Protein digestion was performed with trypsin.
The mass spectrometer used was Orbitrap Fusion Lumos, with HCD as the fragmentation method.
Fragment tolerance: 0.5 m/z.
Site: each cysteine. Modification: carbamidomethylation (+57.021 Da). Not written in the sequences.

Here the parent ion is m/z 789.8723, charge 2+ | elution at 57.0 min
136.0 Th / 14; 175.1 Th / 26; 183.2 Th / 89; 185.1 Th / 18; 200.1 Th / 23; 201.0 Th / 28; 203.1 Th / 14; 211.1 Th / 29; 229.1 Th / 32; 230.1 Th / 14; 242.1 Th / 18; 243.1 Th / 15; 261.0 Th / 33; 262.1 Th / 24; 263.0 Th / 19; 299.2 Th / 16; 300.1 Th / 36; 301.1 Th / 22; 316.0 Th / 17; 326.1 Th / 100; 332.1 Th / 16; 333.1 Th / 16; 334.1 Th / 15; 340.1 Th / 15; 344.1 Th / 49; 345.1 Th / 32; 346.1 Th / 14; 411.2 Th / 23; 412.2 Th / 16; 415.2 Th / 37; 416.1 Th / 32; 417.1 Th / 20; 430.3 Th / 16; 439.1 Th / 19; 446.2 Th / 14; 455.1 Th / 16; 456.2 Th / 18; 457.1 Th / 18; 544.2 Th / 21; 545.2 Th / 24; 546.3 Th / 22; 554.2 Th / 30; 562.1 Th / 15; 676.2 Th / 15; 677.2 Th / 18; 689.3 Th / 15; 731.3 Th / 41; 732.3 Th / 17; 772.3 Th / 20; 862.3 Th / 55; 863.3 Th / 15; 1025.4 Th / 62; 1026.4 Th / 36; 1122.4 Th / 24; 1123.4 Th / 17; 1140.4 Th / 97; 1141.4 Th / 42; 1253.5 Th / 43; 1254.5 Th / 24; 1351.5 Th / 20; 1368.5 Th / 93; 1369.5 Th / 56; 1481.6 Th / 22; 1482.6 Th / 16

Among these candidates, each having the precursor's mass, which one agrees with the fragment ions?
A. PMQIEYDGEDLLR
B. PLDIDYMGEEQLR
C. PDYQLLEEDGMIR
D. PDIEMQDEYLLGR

B.

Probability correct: 0.90
Ions assigned:
326.1  b3
1140.4  y9
1368.5  y11
183.2  a2
1025.4  y8
1369.5  y11 isotope
862.3  y7
1253.5  y10
1141.4  y9 isotope
731.3  y6
1026.4  y8 isotope
554.2  b5
211.1  b2
175.1  y1
545.2  y4
1122.4  y9-H2O
1254.5  y10 isotope
411.2  a4
1481.6  y12
1351.5  y11-NH3
439.1  b4
732.3  y6 isotope
1482.6  y12 isotope
863.3  y7 isotope
689.3  a6
136.0  imm Y